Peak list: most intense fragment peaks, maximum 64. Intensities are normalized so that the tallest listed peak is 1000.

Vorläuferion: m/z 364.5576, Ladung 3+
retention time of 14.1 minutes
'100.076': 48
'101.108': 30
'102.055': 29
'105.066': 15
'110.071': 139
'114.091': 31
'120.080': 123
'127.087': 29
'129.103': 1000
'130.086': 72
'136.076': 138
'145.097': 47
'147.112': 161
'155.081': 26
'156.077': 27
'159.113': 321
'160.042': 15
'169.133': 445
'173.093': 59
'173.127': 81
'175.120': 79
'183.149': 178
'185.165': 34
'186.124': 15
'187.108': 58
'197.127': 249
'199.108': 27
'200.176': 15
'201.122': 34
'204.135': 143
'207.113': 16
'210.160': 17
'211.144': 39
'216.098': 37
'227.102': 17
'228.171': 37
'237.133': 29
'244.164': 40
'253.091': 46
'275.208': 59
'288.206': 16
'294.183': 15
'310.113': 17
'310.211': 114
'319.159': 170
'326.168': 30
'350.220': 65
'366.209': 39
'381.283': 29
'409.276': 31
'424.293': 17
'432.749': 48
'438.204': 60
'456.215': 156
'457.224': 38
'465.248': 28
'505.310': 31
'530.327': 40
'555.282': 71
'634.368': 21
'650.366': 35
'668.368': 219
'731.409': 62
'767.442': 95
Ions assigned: 101.108 (a1), 110.071 (imm H), 129.103 (y1-H2O), 130.086 (y1-NH3), 147.112 (y1), 186.124 (y2-H2O), 187.108 (y2-NH3), 200.176 (a2), 204.135 (y2), 210.160 (b2-H2O), 211.144 (b2-NH3), 228.171 (b2), 310.113 (int. HN[Deamidated]G), 310.211 (b6-NH3++), 319.159 (y3), 350.220 (int. LVH), 424.293 (b4), 432.749 (y8++), 438.204 (y4-H2O), 456.215 (y4), 555.282 (y5), 668.368 (y6), 767.442 (y7)
Proposed peptide: KVPVLVHN[Deamidated]GK (high, 99%)
Theoretical neutral mass: 1090.6499 Da; Mass error: +1.0 ppm; Intensity explained: 51%; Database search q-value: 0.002

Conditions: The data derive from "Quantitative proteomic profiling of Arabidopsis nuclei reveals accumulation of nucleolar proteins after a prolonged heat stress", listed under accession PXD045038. The sample comes from Arabidopsis thaliana. Digestion protease: trypsin. Spectrometer: Q Exactive Plus.